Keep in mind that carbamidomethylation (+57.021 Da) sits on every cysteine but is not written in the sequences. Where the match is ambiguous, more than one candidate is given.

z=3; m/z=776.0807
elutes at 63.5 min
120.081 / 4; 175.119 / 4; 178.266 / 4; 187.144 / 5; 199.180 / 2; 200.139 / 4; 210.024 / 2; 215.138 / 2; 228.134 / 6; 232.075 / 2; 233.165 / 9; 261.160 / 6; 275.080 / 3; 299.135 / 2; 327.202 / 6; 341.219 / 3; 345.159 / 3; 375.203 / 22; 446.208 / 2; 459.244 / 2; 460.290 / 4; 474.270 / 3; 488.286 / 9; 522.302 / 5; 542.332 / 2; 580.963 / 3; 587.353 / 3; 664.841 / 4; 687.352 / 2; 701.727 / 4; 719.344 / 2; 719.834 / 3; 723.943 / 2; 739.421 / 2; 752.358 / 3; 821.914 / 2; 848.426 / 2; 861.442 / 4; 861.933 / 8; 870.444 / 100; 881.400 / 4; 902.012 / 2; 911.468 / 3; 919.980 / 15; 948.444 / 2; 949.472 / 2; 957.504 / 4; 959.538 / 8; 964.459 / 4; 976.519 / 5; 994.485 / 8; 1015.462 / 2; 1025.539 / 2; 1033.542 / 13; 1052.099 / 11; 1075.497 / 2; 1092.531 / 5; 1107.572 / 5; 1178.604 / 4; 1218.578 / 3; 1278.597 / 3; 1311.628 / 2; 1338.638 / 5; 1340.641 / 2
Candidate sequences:
#1 FINLVPSNLPHEATRDTVFR (0.90)
Modified residues: none
Precursor error: -1.2 ppm
Cleavages seen: 8 of 19
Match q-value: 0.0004
Source protein: Cytochrome P450 2E1 (Cyp2e1, Q05421)
Protein positions: 360-379
Assigned peaks:
imm F 120.081
y1 175.119
int(IN-CO) 200.139
int(IN) 228.134
a2 233.165
b2 261.160
int(PSN) 299.135
int(NLV) 327.202
int(INL) 341.219
b3 375.203
a4 460.290
b4 488.286
y4 522.302
b5 587.353
y11++ 664.841
y14++ 821.914
y15-H2O++ 861.442
y15-NH3++ 861.933
y15++ 870.444
y16-NH3++ 911.468
y16++ 919.980
y17++ 976.519
y18++ 1033.542

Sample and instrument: The sample comes from Mus musculus. Conditions of this sample: material: liver; time: adult; extract: 80S ribosome (monosome) proteins. The enzyme used for digestion was trypsin. Instrument = Orbitrap Fusion Lumos; fragmentation = HCD.